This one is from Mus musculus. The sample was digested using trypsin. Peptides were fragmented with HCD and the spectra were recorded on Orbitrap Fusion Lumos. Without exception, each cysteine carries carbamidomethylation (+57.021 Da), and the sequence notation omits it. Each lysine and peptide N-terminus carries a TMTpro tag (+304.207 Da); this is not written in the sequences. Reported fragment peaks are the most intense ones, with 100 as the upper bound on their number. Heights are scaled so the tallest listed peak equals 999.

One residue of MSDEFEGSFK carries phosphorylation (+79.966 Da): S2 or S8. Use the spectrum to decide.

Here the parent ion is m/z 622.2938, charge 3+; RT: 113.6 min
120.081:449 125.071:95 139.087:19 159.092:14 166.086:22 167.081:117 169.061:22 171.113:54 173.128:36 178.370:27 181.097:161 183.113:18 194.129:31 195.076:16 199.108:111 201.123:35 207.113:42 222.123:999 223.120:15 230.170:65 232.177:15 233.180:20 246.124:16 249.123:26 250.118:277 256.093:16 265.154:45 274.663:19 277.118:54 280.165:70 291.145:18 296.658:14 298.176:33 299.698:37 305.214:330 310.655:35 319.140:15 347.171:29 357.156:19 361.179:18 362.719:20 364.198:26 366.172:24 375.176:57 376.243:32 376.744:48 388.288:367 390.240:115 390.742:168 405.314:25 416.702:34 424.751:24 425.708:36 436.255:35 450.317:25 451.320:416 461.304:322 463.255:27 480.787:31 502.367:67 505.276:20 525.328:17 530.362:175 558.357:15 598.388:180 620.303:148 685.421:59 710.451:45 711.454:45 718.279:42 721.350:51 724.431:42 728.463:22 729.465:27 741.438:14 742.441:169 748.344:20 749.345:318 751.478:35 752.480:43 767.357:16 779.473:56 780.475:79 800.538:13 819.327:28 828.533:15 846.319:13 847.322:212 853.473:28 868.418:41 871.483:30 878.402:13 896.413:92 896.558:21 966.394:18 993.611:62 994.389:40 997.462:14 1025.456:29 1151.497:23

Compatible with y3 at 685.421, y4 at 742.441 and b4 at 847.322: S2. Not compatible: S8. The modification sits at S2, so the peptide is MS(ph)DEFEGSFK.

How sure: 99%
Annotated peaks: [(120.081, "F immonium"), (451.320, "y1"), (305.214, "tag ion"), (749.345, "b4-H3PO4"), (847.322, "b4"), (598.388, "y2"), (742.441, "y4"), (620.303, "b3-H3PO4"), (896.413, "b5-H3PO4"), (685.421, "y3"), (724.431, "y4-H2O"), (718.279, "b3"), (994.389, "b5"), (299.698, "y2^2+"), (436.255, "b1"), (871.483, "y5"), (1025.456, "b6-H3PO4"), (819.327, "a4"), (853.473, "y5-H2O"), (362.719, "y4-H2O^2+"), (505.276, "b2-H3PO4"), (966.394, "a5")]